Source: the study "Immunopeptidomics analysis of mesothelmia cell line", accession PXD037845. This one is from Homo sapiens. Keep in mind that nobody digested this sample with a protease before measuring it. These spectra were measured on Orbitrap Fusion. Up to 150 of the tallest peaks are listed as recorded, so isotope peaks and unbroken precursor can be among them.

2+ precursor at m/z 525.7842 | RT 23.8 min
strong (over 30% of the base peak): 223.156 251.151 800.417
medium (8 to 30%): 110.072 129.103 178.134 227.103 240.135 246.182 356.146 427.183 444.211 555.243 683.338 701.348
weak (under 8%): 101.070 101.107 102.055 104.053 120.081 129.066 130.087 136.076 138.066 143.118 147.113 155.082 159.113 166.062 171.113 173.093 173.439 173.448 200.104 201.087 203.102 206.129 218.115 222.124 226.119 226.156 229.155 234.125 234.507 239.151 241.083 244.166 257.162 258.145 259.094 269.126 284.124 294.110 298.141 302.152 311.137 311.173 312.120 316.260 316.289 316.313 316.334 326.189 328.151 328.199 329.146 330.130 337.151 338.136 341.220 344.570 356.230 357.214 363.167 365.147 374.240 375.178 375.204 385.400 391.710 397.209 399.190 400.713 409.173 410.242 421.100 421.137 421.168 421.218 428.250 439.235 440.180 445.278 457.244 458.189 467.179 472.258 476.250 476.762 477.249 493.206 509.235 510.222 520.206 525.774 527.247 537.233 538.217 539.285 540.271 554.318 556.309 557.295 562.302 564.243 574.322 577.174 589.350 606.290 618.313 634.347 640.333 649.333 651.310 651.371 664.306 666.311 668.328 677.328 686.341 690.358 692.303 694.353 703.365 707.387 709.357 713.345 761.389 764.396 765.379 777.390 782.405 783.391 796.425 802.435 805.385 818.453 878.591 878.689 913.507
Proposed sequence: HIPEEAQKV, 99%
Modifications: none
Calculated mass: 1049.5506 Da
Mass error: +3.1 ppm
Intensity explained: 69%
Backbone bonds with an ion: 7 of 8
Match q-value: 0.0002
From protein: Centrosome-associated protein ALMS1 (ALMS1, Q8TCU4)
Taxon: Homo sapiens
Annotation:
101.07  imm(Q)
101.11  imm(K)
102.06  imm(E)
110.07  imm(H)
173.09  internal EA-28
200.10  internal AQ
201.09  internal EA
223.16  a2
227.10  internal PE
229.16  y2-17
241.08  internal EE-18
246.18  y2
251.15  b2
257.16  internal QK
259.09  internal EE
311.14  internal EAQ-18
312.12  internal EEA-18
328.20  internal AQK
329.15  internal EAQ
330.13  internal EEA
338.14  internal PEE-18
356.15  internal PEE
356.23  y3-18
357.21  y3-17
374.24  y3
391.71  y7-18(2+)
400.71  y7(2+)
427.18  internal PEEA
428.25  y4-17
445.28  y4
457.24  internal EAQK
458.19  internal EEAQ
555.24  internal PEEAQ
556.31  y5-18
557.30  y5-17
574.32  y5
606.29  b5
649.33  a6
677.33  b6
683.34  internal PEEAQK
686.34  y6-17
703.37  y6
777.39  a7
782.41  y7-18
783.39  y7-17
800.42  y7
805.39  b7
913.51  y8